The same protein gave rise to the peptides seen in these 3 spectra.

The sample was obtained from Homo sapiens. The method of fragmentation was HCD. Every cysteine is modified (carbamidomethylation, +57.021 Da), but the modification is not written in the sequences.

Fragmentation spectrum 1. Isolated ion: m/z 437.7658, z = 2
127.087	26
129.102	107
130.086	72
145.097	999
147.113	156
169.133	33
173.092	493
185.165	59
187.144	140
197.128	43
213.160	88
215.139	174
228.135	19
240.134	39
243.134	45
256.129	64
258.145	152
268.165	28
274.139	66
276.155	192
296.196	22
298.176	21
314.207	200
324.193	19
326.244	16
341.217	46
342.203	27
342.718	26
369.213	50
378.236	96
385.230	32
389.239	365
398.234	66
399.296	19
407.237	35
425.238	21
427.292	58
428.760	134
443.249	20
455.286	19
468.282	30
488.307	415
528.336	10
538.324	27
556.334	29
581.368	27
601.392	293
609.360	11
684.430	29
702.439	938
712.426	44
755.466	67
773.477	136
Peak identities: 147.113 is y1 +K, 276.155 is y2 +E, 389.239 is y3 +L, 488.307 is y4 +V, 601.392 is y5 +L, 702.439 is y6 +T, 773.477 is y7 +A, 173.092 is b2 +TA, 274.139 is b3 +T, 129.102 is y1-18, 130.086 is y1-17, 258.145 is y2-18, 684.430 is y6-18, 342.718 is y6-18^2, 755.466 is y7-18, 378.236 is y7-18^2, 256.129 is b3-18, 369.213 is b4-18, 468.282 is b5-18, 581.368 is b6-18, 145.097 is a2, 428.760 is precursor-18^2, 185.165 is int. LV-28, 187.144 is int. TL-28, 197.128 is int. TL-18, 213.160 is int. LV, 215.139 is int. TL, 243.134 is int. LE, 296.196 is int. TLV-18, 314.207 is int. TLV, 324.193 is int. VLE-18, 326.244 is int. LVL, 342.203 is int. VLE, 427.292 is int. TLVL, 455.286 is int. LVLE
Suggested sequence: TATLVLEK (prob. 99%)

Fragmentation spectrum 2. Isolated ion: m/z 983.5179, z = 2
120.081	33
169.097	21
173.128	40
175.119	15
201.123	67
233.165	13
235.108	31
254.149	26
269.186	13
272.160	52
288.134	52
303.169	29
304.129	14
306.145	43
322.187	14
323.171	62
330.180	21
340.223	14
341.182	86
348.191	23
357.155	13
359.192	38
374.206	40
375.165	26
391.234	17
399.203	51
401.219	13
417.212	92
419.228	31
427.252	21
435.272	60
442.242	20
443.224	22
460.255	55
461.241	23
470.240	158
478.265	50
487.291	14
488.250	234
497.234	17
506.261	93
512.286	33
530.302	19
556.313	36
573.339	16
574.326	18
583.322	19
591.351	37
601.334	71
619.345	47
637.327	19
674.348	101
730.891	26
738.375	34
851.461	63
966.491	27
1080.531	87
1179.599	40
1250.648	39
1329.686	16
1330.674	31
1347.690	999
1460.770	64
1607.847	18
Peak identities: 175.119 is y1 +R, 322.187 is y2 +F, 435.272 is y3 +L, 637.327 is y5 +SD, 738.375 is y6 +T, 851.461 is y7 +L, 966.491 is y8 +D, 1080.531 is y9 +N, 1179.599 is y10 +V, 1347.690 is y12 +PA, 674.348 is y12^2, 1460.770 is y13 +I, 730.891 is y13^2, 1607.847 is y14 +F, 201.123 is b2 +SL, 272.160 is b3 +A, 359.192 is b4 +S, 506.261 is b5 +F, 619.345 is b6 +I, 1330.674 is y12-17, 254.149 is b3-18, 341.182 is b4-18, 488.250 is b5-18, 601.334 is b6-18, 173.128 is a2, 478.265 is a5, 591.351 is a6, 169.097 is int. PA, 235.108 is int. SF, 288.134 is int. ASF-18, 306.145 is int. ASF, 330.180 is int. SFI-18, 348.191 is int. SFI, 419.228 is int. LASF, 497.234 is int. PAVND, 120.081 is immonium F
Suggested sequence: SLASFIPAVNDLTSDLFR (prob. 99%)

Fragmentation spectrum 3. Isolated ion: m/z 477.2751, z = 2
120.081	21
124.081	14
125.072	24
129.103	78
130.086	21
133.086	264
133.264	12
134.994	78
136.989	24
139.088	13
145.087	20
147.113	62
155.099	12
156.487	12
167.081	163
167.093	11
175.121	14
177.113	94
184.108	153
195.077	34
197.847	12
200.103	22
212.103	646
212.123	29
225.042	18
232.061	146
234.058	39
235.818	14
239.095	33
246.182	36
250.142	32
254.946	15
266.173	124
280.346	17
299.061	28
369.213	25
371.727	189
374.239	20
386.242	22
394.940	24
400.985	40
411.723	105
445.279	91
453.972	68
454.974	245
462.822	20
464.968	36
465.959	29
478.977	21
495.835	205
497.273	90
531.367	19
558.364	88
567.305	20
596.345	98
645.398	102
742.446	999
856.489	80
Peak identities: 147.113 is y1 +K, 246.182 is y2 +V, 374.239 is y3 +Q, 445.279 is y4 +A, 558.364 is y5 +L, 645.398 is y6 +S, 742.446 is y7 +P, 371.727 is y7^2, 856.489 is y8 +N, 212.103 is b2 +PN, 129.103 is y1-18, 130.086 is y1-17, 195.077 is b2-17, 184.108 is a2, 200.103 is int. AQ, 369.213 is int. PSLA, 497.273 is int. PSLAQ, 596.345 is int. PSLAQV
Suggested sequence: PNPSLAQVK (prob. 99%)

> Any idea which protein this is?
HAUS augmin-like complex subunit 1 (HAUS1, Q96CS2).

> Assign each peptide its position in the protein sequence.
SLASFIPAVNDLTSDLFR (111-128), TATLVLEK (148-155), PNPSLAQVK (246-254).

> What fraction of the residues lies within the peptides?
35 out of 278 residues (13%).